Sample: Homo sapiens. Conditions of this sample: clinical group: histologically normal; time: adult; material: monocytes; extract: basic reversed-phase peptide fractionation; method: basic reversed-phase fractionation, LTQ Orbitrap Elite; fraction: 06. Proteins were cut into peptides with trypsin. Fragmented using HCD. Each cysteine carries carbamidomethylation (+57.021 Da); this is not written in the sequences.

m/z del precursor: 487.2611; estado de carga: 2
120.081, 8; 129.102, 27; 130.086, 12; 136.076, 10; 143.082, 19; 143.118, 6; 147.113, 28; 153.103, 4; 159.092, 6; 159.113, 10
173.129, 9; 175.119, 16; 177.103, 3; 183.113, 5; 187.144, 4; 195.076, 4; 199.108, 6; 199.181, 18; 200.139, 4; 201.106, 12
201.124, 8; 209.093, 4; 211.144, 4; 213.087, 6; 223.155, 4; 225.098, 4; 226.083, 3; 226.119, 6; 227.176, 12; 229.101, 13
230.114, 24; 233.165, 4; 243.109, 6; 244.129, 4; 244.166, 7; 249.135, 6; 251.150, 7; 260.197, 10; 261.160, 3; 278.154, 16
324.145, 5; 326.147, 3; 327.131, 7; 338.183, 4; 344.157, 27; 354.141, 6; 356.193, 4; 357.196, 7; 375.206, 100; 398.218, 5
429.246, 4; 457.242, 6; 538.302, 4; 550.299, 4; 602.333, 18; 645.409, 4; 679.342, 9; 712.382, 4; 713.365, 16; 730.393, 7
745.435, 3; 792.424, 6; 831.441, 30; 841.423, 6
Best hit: [+43.0058]-VTQNLPMK, probability 0.99
Modifications: carbamylation on the N-terminus; Molecular formula: C41H72N12O13S; Precursor mass error: +1.4 ppm; Explained intensity: 61%; Protein match: Heterogeneous nuclear ribonucleoprotein U-like protein 2 (HNRNPUL2, Q1KMD3); Protein positions: 298-305; Observed mass: 972.508 Da; Stretches of unproven order: N4-L5
Fragment annotation: 129.102 = y1-H2O, 130.086 = y1-NH3, 143.082 = b1, 147.113 = y1, 201.106 = int. PM-CO, 211.144 = int. LP, 226.119 = b2-H2O, 229.101 = int. PM, 230.114 = int. TQ, 243.109 = int. QN, 244.129 = b2, 278.154 = y2, 326.147 = int. TQN-H2O, 344.157 = int. TQN, 356.193 = int. QNL, 357.196 = y3-H2O, 375.206 = y3, 457.242 = int. TQNL, 602.333 = y5, 679.342 = b6-NH3, 713.365 = y6-NH3, 730.393 = y6, 831.441 = y7